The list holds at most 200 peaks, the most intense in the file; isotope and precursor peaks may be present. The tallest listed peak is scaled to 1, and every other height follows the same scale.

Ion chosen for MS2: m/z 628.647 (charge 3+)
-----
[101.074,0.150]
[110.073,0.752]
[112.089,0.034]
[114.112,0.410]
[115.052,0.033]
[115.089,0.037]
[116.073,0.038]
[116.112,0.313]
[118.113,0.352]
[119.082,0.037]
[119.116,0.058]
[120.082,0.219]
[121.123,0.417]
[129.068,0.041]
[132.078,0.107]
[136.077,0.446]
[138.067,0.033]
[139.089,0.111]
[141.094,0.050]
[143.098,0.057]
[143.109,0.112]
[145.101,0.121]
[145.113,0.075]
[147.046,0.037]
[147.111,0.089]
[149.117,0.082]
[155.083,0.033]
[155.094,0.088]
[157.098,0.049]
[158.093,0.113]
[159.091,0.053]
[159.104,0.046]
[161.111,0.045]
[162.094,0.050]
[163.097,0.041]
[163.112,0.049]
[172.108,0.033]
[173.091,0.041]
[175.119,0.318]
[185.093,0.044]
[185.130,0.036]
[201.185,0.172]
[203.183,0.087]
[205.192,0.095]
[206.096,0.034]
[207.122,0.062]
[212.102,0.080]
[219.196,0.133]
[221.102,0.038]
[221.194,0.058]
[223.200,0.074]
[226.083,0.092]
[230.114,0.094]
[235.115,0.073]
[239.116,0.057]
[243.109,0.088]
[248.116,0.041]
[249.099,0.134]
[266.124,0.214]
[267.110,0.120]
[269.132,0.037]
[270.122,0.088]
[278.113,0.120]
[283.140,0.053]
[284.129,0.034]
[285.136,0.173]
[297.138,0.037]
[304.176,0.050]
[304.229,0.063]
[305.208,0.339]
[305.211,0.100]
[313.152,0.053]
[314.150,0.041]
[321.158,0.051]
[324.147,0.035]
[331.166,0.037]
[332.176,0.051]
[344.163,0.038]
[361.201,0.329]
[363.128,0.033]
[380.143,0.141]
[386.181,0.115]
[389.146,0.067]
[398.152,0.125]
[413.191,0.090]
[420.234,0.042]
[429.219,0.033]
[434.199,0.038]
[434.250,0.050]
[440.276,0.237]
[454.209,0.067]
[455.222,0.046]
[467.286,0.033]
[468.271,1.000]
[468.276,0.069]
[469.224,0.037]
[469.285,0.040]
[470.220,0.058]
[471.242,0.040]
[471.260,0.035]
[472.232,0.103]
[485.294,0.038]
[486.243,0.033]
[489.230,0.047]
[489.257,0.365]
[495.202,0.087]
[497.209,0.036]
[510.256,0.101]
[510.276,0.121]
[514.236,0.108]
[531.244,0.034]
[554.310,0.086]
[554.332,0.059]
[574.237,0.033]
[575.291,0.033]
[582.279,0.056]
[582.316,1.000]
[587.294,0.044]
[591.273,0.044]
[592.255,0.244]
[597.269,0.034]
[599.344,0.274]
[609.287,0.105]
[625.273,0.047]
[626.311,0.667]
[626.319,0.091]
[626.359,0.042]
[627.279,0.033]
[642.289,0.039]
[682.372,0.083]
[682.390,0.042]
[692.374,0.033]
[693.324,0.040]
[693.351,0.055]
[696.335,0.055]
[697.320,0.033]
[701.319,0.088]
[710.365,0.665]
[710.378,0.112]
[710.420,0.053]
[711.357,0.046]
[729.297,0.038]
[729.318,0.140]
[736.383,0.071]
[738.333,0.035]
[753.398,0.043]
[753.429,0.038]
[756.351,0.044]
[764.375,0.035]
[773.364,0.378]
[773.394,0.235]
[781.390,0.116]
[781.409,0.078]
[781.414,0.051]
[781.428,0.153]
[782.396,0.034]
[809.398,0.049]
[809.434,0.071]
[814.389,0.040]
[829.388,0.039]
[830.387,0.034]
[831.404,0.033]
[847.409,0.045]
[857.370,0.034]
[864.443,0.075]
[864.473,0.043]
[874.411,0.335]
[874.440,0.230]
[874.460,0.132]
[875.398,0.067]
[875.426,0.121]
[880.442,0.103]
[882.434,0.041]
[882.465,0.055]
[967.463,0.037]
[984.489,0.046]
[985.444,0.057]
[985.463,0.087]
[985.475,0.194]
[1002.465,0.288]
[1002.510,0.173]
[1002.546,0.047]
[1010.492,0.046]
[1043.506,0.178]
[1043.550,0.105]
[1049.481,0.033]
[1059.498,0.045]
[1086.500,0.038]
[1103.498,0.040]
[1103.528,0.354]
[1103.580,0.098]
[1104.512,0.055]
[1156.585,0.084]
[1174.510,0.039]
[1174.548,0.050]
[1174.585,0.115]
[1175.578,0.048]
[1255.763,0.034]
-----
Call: [iTRAQ8plex]-YNQATQTFHQWR
Assignment confidence: secure, 99%
Mods: an iTRAQ 8-plex tag on the N-terminus; Elemental formula: C78[13C]7H122N25[15N]O23; Calculated monoisotopic mass: 1882.9381 Da; Explained intensity: 36%; Backbone bonds with an ion: 11 of 11; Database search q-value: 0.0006; Source protein: WH1 domain-containing protein (SCAF4, A0ABI7WMP5); Neutral mass: 1882.919 Da
Fragment matches: y1 (175.119), y2 (361.201), y3 (489.257), y4 (626.319), y5 (773.394), y6 (874.440), y7 (1002.510), y8 (1103.528), y9 (1174.585), b1 (468.276), b2 (582.316), b3 (710.378), b4 (781.409), b5 (882.465), y1-NH3 (158.093), y3-NH3 (472.232), y4-NH3 (609.287), y5-NH3 (756.351), y7-H2O (984.489), y7-NH3 (985.463), y8-NH3 (1086.500), y9-H2O (1156.585), b3-H2O (692.374), b3-NH3 (693.351), b4-NH3 (764.375), b5-H2O (864.443), a1 (440.276), a2 (554.332), a3 (682.372), int TFH (386.181), int FHQ (413.191), H immonium (110.073), Y immonium (136.077), W immonium (159.091), tag ion (305.211), reporter (114.112), reporter (116.112), reporter (118.113), reporter (119.116), reporter (121.123), y9 M+1 (1175.578)

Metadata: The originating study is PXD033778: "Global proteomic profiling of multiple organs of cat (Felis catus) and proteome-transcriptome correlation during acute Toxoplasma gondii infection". Organism: Felis catus. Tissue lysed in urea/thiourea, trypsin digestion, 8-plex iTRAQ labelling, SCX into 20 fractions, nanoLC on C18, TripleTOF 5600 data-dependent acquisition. The sample was digested using trypsin. Spectra were acquired on TripleTOF 5600.